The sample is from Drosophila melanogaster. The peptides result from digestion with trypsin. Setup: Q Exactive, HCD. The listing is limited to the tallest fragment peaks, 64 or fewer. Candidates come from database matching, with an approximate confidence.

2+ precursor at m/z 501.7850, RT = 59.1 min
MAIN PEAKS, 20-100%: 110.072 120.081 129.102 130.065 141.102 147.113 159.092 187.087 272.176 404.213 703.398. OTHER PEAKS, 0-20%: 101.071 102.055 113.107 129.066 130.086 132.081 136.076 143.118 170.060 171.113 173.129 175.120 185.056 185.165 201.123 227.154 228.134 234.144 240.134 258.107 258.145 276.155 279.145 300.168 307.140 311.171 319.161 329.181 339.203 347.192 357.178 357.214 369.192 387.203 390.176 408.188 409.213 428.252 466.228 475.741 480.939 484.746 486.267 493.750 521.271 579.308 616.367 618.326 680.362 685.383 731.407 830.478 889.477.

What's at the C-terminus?
Lysine, K.

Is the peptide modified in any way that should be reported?
No modification to report.

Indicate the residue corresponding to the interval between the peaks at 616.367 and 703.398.
The difference is 87.031, which corresponds to serine (S), residue mass 87.032.

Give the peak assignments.
y1+ +K (147.113), y2+ +E (276.155), y3+ +A (347.192), y4+ +G (404.213), y6+ +LV (616.367), y7+ +S (703.398), y8+ +W (889.477), b2+ +LW (300.168), b3+ +S (387.203), y1-H2O+ (129.102), y1-NH3+ (130.086), y2-H2O+ (258.145), y3-H2O+ (329.181), y7-H2O+ (685.383), b3-H2O+ (369.192), a2+ (272.176), internal GA-CO (101.071), internal GA (129.066), internal SL-CO (173.129), internal SL (201.123), internal VGA (228.134), internal GAE (258.107), internal VGAE (357.178), internal SLVG (357.214), internal WSLV (486.267), immonium E (102.055), immonium W (159.092)

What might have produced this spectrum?
LWSLVGAEK
Estimated probability: 99%

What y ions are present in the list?
y1, y2, y3, y4, y6, y7 and y8.

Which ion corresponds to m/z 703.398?
m/z 703.398 is labelled y7+, which refers to the last 7 residues (SLVGAEK), charge 1+.

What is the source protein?
Large ribosomal subunit protein uL15 (RpL27A, P41092), residues 79 to 87.

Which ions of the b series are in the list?
b2 and b3.